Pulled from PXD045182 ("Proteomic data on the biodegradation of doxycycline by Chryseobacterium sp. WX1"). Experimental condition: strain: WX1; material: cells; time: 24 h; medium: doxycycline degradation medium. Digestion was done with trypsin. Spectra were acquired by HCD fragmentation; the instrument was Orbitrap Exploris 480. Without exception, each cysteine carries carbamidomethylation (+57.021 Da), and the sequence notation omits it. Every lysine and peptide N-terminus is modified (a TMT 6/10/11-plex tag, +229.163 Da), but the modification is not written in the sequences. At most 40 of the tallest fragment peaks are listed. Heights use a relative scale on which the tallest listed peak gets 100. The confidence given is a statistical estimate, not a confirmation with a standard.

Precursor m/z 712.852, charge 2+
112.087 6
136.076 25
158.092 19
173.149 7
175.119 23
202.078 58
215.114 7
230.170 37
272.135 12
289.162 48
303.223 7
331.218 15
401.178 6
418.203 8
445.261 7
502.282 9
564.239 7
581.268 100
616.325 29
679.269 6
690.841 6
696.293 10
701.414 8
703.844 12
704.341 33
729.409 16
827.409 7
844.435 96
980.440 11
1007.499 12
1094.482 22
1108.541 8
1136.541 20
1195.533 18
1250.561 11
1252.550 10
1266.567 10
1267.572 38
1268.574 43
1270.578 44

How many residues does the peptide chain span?
A total of 11 residues.

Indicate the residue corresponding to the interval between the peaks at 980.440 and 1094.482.
The gap is 114.042, which matches asparagine (N), residue mass 114.043.

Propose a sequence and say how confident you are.
TNGNIDYEGGR - 99%

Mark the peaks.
{"immonium R-NH3": 112.087, "immonium Y": 136.076, "y1-NH3": 158.092, "y1": 175.119, "y2-NH3": 215.114, "whole tag": 230.170, "y3-NH3": 272.135, "y3": 289.162, "a1": 303.223, "b1": 331.218, "y4-NH3": 401.178, "y4": 418.203, "b2": 445.261, "b3": 502.282, "y5-NH3": 564.239, "y5": 581.268, "b4": 616.325, "y6-NH3": 679.269, "y6": 696.293, "a5": 701.414, "parent-H2O^2+": 703.844, "parent-NH3^2+": 704.341, "b5": 729.409, "b6-NH3": 827.409, "b6": 844.435, "y9": 980.440, "b7": 1007.499, "y10": 1094.482, "a8": 1108.541, "b8": 1136.541}